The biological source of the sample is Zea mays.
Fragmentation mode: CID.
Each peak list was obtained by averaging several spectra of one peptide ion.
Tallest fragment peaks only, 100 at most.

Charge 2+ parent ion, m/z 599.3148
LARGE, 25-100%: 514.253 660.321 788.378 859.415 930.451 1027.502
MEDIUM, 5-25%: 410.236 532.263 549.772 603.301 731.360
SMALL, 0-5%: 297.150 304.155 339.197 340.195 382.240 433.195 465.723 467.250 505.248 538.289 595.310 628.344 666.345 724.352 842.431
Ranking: {"VAPAAGAGAVEER": "confident, 99%"}
Monoisotopic mass: 1196.6149 Da
Share of listed intensity explained: 98%
Order not fixed by the main ion series: E12-R13
Annotation: 514.253 (y11++); 859.415 (y9); 788.378 (y8); 930.451 (y10); 660.321 (y6); 1027.502 (y11); 731.360 (y7); 549.772 (y12++); 532.263 (y4); 603.301 (y5); 410.236 (b5); 304.155 (y2); 433.195 (y3); 339.197 (b4); 538.289 (b7); 297.150 (internal PAAG); 382.240 (a5); 505.248 (y11-H2O++); 595.310 (b8); 465.723 (y10++); 467.250 (b6); 666.345 (b9)